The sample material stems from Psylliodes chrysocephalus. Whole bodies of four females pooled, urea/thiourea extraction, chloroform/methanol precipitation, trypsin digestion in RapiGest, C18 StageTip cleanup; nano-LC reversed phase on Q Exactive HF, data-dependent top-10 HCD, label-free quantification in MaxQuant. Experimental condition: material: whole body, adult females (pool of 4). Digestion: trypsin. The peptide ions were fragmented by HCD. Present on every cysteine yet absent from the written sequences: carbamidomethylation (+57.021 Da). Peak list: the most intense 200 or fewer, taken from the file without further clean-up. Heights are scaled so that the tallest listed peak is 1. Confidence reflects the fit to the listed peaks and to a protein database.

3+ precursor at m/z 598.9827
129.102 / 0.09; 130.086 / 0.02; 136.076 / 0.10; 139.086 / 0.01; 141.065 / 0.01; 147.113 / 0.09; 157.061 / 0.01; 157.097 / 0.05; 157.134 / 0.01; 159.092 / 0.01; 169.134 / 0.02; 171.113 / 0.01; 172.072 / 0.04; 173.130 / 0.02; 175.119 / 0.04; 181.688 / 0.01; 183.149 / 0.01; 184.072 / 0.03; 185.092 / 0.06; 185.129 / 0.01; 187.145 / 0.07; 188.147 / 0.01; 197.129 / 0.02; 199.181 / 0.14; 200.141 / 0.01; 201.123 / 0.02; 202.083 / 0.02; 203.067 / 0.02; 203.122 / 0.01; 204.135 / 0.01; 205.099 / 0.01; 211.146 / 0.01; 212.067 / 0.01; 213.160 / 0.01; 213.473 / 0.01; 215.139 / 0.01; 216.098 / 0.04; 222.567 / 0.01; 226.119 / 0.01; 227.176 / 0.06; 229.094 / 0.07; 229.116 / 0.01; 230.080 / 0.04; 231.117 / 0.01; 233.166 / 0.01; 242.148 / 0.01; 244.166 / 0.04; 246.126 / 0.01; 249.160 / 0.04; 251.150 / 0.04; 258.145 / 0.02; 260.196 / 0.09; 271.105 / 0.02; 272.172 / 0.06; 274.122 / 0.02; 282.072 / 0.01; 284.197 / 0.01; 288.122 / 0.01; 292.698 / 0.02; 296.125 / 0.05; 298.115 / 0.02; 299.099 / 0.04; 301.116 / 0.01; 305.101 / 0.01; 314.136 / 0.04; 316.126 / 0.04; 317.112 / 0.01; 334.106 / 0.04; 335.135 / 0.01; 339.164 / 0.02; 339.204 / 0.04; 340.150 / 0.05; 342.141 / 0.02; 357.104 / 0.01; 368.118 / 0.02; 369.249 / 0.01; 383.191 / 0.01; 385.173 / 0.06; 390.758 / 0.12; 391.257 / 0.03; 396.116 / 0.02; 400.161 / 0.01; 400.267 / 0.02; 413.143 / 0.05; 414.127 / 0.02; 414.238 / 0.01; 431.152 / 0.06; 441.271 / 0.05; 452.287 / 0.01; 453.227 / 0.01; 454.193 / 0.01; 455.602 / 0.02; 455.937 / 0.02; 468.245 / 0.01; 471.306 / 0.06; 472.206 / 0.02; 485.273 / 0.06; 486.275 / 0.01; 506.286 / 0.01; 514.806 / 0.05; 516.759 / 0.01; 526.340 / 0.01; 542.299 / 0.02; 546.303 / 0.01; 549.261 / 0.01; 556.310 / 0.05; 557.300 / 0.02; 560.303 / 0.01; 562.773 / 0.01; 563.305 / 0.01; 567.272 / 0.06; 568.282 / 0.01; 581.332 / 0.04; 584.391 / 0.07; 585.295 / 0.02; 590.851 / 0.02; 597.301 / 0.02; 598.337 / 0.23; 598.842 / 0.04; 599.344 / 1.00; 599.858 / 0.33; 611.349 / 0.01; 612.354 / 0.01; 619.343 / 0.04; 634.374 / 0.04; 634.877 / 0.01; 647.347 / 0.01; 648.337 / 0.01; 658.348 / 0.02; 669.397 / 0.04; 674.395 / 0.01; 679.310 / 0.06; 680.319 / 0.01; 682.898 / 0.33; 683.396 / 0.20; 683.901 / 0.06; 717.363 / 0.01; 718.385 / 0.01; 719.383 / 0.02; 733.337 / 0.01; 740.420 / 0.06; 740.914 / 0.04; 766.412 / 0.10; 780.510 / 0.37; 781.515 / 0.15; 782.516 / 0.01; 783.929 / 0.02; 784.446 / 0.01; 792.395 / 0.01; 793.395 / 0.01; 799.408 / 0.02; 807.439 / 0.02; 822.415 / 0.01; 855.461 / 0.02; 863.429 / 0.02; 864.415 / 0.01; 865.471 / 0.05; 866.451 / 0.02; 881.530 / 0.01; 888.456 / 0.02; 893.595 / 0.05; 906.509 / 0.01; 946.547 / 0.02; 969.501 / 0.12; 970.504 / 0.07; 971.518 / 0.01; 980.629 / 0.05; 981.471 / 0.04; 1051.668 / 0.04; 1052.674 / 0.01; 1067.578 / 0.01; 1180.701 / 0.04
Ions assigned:
mz,ion
175.12,y1 +R
272.17,y2 +P
400.27,y3 +K
471.31,y4 +A
584.39,y5 +I
292.70,y5^2+
780.51,y7 +PV
390.76,y7^2+
893.60,y8 +L
980.63,y9 +S
1051.67,y10 +A
526.34,y10^2+
1180.70,y11 +E
590.85,y11^2+
634.37,y12^2+ +S
682.90,y13^2+ +P
740.42,y14^2+ +D
783.93,y15^2+ +S
229.09,b3 +GGN
316.13,b4 +S
431.15,b5 +D
674.40,y13-17^2+
212.07,b3-17
298.12,b4-18
299.10,b4-17
413.14,b5-18
414.13,b5-17
284.20,int. VIA
288.12,int. SEA
296.13,int. PSE-18
314.14,int. PSE
317.11,int. NSD
385.17,int. PSEA
472.21,int. PSEAS
391.26,y7^2+ iso1
634.88,y12^2+ iso1
683.40,y13^2+ iso1
683.90,y13^2+ iso2
781.52,y7 iso1
782.52,y7 iso2
1052.67,y10 iso1
Candidate: GGNSDPSEASLPVIAKPR
How sure: confident
Molecular formula: C76H127N23O27
Calculated mass: 1793.9272 Da
Error: -0.5 ppm
Intensity explained: 33%
From protein: non-specific serine/threonine protein kinase (PSYICH_LOCUS4557, A0A9P0CR31)
Measured neutral mass: 1793.926 Da